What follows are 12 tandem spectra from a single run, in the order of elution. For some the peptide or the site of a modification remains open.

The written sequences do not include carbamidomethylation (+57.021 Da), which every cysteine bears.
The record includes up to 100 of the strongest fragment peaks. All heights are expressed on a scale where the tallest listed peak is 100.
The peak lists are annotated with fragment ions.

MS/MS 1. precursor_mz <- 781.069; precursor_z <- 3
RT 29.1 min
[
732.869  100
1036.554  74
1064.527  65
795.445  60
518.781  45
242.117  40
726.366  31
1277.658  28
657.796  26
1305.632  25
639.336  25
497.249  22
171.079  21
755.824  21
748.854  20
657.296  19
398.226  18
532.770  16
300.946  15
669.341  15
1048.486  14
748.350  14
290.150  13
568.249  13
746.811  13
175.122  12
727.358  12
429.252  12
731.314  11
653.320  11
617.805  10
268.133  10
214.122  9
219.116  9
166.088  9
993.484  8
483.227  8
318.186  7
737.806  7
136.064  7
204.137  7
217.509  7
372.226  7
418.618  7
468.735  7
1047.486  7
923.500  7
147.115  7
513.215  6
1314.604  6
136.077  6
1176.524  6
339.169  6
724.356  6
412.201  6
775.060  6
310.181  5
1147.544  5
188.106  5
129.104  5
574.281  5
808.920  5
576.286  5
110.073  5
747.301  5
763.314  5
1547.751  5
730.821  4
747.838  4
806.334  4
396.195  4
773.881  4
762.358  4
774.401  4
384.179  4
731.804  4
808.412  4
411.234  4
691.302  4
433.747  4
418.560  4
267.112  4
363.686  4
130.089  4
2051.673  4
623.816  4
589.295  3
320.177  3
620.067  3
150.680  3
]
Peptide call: no confident match

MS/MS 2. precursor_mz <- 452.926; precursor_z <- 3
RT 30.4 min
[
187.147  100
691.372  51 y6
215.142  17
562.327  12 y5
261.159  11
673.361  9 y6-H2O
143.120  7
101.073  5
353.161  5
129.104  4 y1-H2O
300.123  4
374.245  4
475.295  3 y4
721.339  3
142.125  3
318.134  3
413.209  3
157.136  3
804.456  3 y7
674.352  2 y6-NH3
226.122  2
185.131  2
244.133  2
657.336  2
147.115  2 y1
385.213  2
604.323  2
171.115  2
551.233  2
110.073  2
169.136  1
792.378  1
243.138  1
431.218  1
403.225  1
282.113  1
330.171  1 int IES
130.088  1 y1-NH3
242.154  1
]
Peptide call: DAIVGPIESAKEK (confidence 0.85)
Modified residues: none

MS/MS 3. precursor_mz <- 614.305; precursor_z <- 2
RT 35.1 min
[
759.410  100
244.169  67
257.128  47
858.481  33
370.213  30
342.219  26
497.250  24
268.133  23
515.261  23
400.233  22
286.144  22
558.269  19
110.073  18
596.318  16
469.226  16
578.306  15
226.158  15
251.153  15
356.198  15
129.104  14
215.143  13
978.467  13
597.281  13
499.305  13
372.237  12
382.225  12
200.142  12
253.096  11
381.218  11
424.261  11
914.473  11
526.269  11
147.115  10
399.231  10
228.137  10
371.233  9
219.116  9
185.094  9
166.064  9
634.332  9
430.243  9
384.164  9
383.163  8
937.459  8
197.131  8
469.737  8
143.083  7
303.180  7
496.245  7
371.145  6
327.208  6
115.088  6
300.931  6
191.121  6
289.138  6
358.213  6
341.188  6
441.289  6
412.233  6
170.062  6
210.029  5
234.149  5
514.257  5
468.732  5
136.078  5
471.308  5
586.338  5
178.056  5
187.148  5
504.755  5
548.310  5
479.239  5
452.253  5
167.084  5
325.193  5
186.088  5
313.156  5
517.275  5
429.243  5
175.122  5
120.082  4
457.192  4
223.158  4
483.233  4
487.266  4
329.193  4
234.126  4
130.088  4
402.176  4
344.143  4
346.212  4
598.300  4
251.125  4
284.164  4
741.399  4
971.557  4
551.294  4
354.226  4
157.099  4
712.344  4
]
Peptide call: not identified

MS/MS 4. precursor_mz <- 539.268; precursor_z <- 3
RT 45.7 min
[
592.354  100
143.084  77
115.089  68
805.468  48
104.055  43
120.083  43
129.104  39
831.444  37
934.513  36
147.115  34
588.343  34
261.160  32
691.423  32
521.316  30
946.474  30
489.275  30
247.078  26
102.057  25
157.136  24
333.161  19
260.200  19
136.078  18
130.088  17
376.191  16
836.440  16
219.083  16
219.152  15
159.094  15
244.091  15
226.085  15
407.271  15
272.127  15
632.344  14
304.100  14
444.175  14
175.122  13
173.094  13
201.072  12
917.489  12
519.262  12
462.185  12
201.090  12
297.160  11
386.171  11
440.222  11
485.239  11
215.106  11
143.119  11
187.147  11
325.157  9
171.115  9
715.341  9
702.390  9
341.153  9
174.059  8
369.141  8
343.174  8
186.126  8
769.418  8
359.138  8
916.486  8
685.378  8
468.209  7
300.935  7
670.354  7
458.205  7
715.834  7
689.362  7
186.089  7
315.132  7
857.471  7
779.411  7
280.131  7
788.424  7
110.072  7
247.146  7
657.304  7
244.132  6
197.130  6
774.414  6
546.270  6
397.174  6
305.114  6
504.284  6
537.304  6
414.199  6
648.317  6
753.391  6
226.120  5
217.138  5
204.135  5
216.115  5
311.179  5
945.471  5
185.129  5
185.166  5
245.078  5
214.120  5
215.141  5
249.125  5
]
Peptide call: unknown

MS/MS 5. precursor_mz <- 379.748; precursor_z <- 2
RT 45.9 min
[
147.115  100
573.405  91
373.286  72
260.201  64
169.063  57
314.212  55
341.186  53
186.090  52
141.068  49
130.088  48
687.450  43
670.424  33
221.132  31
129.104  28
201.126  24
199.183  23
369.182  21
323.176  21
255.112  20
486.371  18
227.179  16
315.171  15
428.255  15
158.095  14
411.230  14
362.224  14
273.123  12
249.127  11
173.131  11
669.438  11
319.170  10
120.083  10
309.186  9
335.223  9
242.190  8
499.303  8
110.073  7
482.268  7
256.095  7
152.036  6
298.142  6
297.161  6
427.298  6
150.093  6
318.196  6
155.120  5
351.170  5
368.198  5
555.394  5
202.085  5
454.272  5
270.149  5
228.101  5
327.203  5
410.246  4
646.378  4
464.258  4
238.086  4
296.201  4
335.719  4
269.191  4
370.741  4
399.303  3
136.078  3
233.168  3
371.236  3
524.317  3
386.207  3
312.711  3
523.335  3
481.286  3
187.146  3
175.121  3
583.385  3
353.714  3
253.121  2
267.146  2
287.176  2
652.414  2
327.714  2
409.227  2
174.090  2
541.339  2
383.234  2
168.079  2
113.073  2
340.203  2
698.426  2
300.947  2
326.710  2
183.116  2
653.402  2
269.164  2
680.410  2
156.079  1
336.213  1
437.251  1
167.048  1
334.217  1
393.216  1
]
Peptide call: none found

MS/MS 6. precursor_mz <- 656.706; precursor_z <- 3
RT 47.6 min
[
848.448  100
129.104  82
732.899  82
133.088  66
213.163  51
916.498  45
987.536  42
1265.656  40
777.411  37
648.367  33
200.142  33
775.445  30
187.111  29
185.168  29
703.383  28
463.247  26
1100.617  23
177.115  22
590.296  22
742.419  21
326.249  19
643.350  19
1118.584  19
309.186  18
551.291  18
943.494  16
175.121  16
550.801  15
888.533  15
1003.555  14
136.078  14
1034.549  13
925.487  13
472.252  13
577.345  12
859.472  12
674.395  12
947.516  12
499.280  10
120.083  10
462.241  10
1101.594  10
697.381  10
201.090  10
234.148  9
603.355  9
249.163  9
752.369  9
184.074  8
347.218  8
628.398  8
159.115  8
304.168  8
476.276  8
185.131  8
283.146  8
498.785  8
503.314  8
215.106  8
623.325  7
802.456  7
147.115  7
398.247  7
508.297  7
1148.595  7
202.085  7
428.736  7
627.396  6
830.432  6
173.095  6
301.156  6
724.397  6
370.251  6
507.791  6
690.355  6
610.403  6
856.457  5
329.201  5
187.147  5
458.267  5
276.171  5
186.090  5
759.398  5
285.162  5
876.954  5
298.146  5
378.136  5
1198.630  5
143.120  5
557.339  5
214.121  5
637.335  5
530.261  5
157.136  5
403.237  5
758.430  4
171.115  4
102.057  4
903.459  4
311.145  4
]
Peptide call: no reliable match

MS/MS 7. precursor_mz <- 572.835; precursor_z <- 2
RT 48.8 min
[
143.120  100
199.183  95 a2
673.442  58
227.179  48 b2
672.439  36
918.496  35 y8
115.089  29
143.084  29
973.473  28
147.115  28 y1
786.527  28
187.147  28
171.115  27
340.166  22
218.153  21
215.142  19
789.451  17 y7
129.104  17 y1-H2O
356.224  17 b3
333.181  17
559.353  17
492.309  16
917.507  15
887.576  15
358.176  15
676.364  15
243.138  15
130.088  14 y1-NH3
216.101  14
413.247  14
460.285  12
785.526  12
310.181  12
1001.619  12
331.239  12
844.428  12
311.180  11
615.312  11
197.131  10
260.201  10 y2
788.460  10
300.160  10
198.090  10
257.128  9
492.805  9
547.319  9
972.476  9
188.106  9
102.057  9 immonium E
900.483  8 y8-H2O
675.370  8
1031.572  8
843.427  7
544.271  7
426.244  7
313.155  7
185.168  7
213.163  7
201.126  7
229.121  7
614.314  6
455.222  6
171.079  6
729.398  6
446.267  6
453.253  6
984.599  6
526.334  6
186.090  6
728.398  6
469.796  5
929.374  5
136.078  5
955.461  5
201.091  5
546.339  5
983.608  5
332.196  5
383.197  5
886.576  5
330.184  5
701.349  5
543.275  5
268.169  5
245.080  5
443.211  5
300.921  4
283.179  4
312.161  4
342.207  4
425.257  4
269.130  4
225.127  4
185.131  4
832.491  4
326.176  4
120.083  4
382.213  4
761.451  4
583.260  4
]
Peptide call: LLERMGANIK (confidence 0.50)
Further peaks fit a co-eluting peptide: AANTILVEAIK, 2+, precursor 571.85. Ions: b2 = 143.084; b3 = 257.128; y3 = 331.239; b4 = 358.176; y4 = 460.285; y5 = 559.353; y6 = 672.439; y7 = 785.526; y8 = 886.576

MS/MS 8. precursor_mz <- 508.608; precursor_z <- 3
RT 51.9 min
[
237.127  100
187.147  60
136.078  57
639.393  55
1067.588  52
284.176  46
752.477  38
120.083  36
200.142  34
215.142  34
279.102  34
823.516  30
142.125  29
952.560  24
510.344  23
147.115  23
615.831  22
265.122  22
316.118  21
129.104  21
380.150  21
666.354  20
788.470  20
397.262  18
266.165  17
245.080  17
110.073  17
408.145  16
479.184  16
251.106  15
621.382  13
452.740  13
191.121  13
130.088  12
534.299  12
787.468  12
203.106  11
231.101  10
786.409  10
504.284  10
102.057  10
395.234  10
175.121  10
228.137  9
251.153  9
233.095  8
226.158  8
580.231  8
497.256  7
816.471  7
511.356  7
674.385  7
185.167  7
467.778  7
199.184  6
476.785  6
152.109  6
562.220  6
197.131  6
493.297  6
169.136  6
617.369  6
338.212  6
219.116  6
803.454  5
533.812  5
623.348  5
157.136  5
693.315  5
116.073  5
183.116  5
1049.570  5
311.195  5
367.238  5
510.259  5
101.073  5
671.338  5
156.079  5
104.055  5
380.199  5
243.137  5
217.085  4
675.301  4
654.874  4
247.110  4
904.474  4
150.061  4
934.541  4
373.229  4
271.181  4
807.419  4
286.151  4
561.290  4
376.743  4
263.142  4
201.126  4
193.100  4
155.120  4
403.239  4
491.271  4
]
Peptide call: not identified

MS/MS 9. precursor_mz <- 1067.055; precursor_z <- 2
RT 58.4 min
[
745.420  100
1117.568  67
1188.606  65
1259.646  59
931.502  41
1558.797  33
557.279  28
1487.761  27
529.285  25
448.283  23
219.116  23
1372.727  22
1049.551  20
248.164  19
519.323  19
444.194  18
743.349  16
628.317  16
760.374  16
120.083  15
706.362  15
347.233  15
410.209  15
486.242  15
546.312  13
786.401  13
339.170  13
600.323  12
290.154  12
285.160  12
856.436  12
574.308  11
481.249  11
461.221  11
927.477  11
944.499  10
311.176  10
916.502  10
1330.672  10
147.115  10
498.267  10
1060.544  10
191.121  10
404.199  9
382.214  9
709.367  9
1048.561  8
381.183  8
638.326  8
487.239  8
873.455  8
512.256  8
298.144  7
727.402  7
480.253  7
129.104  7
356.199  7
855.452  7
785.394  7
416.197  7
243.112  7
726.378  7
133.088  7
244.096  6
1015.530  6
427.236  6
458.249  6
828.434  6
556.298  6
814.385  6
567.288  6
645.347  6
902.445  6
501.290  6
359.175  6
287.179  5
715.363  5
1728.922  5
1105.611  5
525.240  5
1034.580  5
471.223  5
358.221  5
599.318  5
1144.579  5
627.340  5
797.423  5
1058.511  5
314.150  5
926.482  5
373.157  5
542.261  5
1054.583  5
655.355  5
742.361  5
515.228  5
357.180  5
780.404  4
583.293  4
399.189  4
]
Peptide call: unassigned

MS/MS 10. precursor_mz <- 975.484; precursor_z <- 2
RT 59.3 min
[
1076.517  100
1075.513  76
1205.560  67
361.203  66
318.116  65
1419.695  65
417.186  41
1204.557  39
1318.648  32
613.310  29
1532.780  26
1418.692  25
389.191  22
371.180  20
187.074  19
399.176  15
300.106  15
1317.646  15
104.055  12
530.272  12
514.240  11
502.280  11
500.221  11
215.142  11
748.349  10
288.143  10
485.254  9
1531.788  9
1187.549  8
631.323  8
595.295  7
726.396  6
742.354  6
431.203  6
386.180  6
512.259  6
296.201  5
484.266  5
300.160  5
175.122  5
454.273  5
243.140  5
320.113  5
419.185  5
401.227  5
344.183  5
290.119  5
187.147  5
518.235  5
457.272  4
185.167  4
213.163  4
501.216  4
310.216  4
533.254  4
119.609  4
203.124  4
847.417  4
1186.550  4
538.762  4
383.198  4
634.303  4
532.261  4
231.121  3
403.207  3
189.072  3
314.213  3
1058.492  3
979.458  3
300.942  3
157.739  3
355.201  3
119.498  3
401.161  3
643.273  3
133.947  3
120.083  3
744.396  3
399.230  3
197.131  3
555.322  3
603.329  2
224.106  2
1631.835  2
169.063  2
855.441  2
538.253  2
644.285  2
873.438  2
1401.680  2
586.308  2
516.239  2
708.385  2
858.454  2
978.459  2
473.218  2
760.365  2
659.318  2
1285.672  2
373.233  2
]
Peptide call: no peptide assigned

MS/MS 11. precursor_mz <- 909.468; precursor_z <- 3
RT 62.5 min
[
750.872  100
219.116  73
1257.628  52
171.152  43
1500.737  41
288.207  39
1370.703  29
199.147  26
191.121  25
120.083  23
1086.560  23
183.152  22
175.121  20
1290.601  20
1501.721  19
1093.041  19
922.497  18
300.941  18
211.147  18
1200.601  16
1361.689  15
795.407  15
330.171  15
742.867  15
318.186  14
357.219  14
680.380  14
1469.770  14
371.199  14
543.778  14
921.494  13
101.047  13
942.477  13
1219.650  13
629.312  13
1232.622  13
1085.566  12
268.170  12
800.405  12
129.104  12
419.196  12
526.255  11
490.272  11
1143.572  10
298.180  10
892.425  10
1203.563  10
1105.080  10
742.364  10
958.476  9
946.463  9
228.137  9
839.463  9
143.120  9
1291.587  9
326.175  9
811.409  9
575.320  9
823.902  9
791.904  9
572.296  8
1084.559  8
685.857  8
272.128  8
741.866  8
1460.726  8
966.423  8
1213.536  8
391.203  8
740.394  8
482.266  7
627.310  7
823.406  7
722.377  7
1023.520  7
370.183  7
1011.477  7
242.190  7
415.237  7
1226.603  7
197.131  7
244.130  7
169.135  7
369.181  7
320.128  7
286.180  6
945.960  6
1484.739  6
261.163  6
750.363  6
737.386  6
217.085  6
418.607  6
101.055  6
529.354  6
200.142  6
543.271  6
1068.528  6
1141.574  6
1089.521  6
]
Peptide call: none found

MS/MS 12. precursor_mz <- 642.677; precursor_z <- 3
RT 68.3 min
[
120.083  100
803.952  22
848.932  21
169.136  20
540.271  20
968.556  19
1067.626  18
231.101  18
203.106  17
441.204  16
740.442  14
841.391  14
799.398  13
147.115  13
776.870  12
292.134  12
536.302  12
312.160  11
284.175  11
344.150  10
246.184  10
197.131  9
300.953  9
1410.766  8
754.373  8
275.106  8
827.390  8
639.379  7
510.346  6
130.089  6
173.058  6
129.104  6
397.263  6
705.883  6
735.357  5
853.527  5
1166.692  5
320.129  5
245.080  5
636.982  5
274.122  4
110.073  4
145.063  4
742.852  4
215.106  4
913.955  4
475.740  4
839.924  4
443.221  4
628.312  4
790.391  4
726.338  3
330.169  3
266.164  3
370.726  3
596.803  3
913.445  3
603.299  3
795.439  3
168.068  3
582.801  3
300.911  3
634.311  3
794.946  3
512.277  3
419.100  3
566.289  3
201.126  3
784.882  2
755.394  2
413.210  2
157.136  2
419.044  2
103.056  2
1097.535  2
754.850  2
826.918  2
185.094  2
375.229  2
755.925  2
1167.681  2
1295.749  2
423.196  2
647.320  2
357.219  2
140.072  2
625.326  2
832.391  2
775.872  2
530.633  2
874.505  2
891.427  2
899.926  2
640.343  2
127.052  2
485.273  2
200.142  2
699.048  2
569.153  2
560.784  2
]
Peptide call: not identified

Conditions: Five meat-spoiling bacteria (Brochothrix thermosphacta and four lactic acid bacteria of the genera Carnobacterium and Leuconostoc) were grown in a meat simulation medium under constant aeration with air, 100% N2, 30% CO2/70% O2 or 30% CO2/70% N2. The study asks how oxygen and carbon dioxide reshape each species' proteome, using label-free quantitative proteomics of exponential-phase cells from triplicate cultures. Experimental condition: material: bacterial cells; medium: meat simulation medium; time: exponential growth phase. Digestion of the proteins employed trypsin. Recorded with HCD fragmentation (instrument: Q Exactive HF-X).